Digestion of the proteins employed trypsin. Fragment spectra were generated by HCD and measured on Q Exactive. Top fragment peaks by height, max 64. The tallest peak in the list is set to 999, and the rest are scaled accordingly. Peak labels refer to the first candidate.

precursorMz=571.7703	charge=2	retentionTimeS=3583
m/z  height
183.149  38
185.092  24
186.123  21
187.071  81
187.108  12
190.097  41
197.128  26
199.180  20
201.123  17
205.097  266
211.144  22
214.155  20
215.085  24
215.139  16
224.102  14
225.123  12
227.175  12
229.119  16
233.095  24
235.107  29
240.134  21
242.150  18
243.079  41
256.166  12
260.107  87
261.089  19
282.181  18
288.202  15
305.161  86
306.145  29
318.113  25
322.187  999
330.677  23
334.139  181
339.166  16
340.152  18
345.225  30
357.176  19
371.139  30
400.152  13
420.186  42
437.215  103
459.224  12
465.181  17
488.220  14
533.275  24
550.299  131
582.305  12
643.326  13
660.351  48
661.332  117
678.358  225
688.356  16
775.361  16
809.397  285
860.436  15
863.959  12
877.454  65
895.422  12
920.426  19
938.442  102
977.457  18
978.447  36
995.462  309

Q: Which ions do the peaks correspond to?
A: 187.07 (GE internal), 201.12 (LD-CO internal), 205.10 (b2), 214.16 (QL-CO internal), 229.12 (LD internal), 233.10 (EM-CO internal), 242.15 (QL internal), 243.08 (EM-H2O internal), 260.11 (MQ internal), 261.09 (EM internal), 305.16 (y2-NH3), 306.15 (a3), 318.11 (GEM internal), 322.19 (y2), 330.68 (y5-H2O++), 334.14 (b3), 357.18 (QLD internal), 420.19 (y3-NH3), 437.22 (y3), 465.18 (b4), 488.22 (MQLD internal), 533.28 (y4-NH3), 550.30 (y4), 660.35 (y5-H2O), 661.33 (y5-NH3), 678.36 (y5), 809.40 (y6), 920.43 (y7-H2O), 938.44 (y7), 977.46 (y8-H2O), 995.46 (y8)

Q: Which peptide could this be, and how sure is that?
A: FGEMQLDFR (0.99)

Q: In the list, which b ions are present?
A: b2, b3 and b4.

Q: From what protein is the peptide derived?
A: Dolichyl-diphosphooligosaccharide--protein glycosyltransferase subunit STT3B (STT3B, Q8TCJ2), residues 725 to 733.